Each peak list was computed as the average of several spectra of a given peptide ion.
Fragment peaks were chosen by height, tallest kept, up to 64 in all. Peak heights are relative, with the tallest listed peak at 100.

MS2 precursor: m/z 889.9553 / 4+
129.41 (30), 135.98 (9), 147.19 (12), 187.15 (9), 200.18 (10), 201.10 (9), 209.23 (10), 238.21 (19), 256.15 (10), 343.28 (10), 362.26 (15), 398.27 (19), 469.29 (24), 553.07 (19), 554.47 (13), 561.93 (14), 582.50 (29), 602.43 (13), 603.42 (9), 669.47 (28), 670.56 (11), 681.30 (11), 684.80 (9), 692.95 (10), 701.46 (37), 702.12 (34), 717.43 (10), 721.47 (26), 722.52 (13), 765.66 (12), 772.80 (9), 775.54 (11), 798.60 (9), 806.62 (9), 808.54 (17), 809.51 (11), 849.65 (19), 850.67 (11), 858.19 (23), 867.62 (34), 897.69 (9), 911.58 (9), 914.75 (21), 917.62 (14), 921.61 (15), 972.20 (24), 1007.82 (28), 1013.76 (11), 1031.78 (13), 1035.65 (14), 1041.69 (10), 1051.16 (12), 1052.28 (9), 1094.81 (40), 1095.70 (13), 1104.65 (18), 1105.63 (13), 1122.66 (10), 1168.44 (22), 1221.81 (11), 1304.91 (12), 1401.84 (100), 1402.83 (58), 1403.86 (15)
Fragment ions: 147.19: y1 | 362.26: y4 | 721.47: y7 | 808.54: y8 | 921.61: y9 | 1304.91: y13 | 1401.84: y14 | 765.66: y15^2 | 897.69: y27^3 | 398.27: b3 | 469.29: b4 | 582.50: b5 | 669.47: b6 | 867.62: b8 | 1035.65: b10 | 1122.66: b11 | 561.93: b11^2 | 1221.81: b12 | 1104.65: b11-18 | 554.47: a5 | 701.46: y21^3 or y14^2 | 849.65: y17-18^2 or b8-18 | 670.56: b6 13C | 722.52: y7 13C | 809.51: y8 13C | 1105.63: b11-18 13C | 1402.83: y14 13C
Top hit: FIHAISPTPASVM(ox)SSADIN(deam)AKPPNATLSPYVGSAK
How sure: fairly high
Other candidates: FIHAISPTPASVM(ox)SSADINAKPPN(deam)ATLSPYVGSAK (very low)
Same sequence; the site is what is uncertain.
PTMs: oxidation on M13 and deamidation on N19
Calculated monoisotopic mass: 3555.7919 Da
Intensity explained: 52%
Order not shown by the fragments: F1-H3, P7-T8, P9-A10, M13-A20, P23-T26, P29-V31, G32-A34

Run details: Origin (species): Zea mays. The spectra were recorded with HCD fragmentation. The fragment scans are low resolution (about ±0.5 m/z).